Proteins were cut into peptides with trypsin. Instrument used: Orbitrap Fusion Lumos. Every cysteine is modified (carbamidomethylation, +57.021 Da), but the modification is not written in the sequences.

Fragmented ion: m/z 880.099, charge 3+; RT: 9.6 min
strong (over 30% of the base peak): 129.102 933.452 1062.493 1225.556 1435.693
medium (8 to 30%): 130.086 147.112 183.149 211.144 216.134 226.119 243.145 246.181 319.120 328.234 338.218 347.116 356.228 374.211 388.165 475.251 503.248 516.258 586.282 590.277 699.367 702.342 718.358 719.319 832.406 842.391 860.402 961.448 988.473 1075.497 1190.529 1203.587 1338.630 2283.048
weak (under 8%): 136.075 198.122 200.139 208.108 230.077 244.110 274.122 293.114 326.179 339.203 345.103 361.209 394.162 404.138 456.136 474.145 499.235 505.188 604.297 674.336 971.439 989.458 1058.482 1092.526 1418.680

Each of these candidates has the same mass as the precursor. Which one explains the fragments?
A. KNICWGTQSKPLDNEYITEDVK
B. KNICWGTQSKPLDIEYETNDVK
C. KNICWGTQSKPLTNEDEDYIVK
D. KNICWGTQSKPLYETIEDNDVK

Answer: D (KNICWGTQSKPLYETIEDNDVK).

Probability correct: 0.99
Interpreted peaks: y1-H2O at 129.102, y1-NH3 at 130.086, imm Y at 136.075, y1 at 147.112, int(PL-CO) at 183.149, int(SK-H2O) at 198.122, int(PL) at 211.144, int(SK) at 216.134, b2-NH3 at 226.119, int(DN) at 230.077, b2 at 243.145, int(WG) at 244.110, y2 at 246.181, int(IC) at 274.122, int(YE) at 293.114, int(CW-CO) at 319.120, a3 at 328.234, b3-H2O at 338.218, b3-NH3 at 339.203, int(DND) at 345.103, int(CW) at 347.116, b3 at 356.228, y3 at 361.209, int(NIC) at 388.165, int(YET) at 394.162, int(CWG) at 404.138, int(EDND) at 474.145, y4 at 475.251, b4-NH3 at 499.235, int(PLYE) at 503.248, int(CWGT) at 505.188, b4 at 516.258, y5 at 590.277, int(PLYET) at 604.297, b5 at 702.342, y12++ at 718.358, y6 at 719.319, y7 at 832.406, b7-H2O at 842.391, b7 at 860.402, y8 at 933.452, b8-NH3 at 971.439, b8 at 988.473, b9-NH3 at 1058.482, y9 at 1062.493, b9 at 1075.497, b10 at 1203.587, y10 at 1225.556, y11 at 1338.630, y12-NH3 at 1418.680, y12 at 1435.693, y19 at 2283.048